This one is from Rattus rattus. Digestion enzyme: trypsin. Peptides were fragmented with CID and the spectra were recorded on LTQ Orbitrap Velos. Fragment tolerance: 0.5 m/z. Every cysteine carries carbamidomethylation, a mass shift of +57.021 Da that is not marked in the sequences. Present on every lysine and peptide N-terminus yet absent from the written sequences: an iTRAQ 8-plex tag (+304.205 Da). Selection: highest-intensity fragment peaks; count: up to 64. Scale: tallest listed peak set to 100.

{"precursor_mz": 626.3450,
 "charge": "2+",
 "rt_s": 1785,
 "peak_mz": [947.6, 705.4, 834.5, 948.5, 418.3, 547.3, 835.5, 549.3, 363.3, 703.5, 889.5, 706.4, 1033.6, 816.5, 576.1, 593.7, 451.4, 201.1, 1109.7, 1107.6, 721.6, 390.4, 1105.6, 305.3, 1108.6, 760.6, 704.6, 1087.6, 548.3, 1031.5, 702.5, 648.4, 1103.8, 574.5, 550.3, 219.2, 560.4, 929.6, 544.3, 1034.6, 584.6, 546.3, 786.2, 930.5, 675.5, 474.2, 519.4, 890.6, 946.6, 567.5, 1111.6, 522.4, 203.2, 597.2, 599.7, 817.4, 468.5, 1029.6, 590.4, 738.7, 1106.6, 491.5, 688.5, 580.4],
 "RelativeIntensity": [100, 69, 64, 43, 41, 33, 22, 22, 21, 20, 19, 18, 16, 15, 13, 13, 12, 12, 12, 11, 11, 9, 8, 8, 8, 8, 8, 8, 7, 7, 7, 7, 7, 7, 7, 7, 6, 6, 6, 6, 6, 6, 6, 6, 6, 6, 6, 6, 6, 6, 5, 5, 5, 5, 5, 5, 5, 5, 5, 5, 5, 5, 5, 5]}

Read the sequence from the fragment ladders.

The precursor is at m/z 626.3450, its charge is 2+, and its neutral mass is 1250.675 Da.

y series, reading in from the C-terminus, initial value water plus a proton (19.018):
y? 363.3: +344.3 = an open gap
y? 549.3: +186.0 = a gap consistent with W, or A + D, or E + G, or S + V
y? 648.4: +99.1 = V
y? 705.4: +57.0 = G
y? 834.5: +129.1 = E
Going from the last y ion to the whole peptide (MH+): 417.2 = L/I with the terminal +304.21

b ladder (N-terminus first), start = proton (1.007):
b1 418.3: +417.3 = L/I with the terminal +304.21
b2 547.3: +129.0 = E
b? 703.5: +156.2 = a gap consistent with R, or G + V
b? 760.6: +57.1 = G
b? 889.5: +128.9 = E
Spacing between the final b ion and MH+ minus water: 344.2 = an open gap

The steps fix LEGVGE<344.3>, where a mass stands for residues that they leave open. L = Leu or Ile.

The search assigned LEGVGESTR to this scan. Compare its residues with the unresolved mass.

Gap 344.3 -> STR (344.181)
The peptide's calculated mass is 1250.677 Da.

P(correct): 0.99
Fragment assignments: y3 = 363.3 | a1 = 390.4 | b1 = 418.3 | y4-H2O = 474.2 | a2 = 519.4 | b2 = 547.3 | b2 iso1 = 548.3 | y5 = 549.3 | y5 iso1 = 550.3 | y6 = 648.4 | a4 = 675.5 | y7-NH3 = 688.5 | b4 = 703.5 | b4 iso1 = 704.6 | y7 = 705.4 | y7 iso1 = 706.4 | b5 = 760.6 | y8-H2O = 816.5 | y8 = 834.5 | y8 iso1 = 835.5 | b6 = 889.5 | b6 iso1 = 890.6